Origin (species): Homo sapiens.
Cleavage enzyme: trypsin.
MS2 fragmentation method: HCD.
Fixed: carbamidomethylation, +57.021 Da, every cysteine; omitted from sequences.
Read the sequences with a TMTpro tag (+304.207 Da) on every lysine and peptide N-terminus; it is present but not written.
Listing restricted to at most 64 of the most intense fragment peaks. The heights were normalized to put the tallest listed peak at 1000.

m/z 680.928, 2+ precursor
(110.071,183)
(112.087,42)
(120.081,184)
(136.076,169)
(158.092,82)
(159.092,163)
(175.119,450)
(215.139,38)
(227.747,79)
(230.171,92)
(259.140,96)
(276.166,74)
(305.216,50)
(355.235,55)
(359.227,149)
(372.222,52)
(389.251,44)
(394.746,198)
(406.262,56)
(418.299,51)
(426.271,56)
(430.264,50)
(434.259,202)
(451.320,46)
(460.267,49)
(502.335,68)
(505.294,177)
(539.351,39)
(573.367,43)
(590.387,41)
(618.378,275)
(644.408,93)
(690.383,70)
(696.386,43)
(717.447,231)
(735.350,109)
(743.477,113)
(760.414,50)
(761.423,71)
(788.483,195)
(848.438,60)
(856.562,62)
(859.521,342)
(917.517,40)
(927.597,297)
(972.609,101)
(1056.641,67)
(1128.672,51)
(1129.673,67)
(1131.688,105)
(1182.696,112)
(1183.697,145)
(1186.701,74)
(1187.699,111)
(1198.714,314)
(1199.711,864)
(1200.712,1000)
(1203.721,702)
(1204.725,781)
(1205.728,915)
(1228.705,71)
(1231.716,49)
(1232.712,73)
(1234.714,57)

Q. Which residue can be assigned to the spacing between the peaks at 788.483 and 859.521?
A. The gap equals 71.038 and corresponds to alanine (A), which has a residue mass of 71.037.

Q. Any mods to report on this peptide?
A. No, none.

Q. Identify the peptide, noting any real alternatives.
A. EAIVAALLTR (prob. 99%)

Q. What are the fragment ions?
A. imm(R-NH3) = 112.087; y1-NH3 = 158.092; y1 = 175.119; y2-NH3 = 259.140; y2 = 276.166; tag ion = 305.216; int. AIVA = 355.235; y3-NH3 = 372.222; y3 = 389.251; a1 = 406.262; b1 = 434.259; y4 = 502.335; b2 = 505.294; y5 = 573.367; a3 = 590.387; b3 = 618.378; y6 = 644.408; b4 = 717.447; y7 = 743.477; b5 = 788.483; y8 = 856.562; b6 = 859.521; y9 = 927.597; b7 = 972.609

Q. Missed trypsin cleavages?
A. No missed sites.

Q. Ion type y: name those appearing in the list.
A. y1, y2, y3, y4, y5, y6, y7, y8 and y9.

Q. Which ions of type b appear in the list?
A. b1, b2, b3, b4, b5, b6 and b7.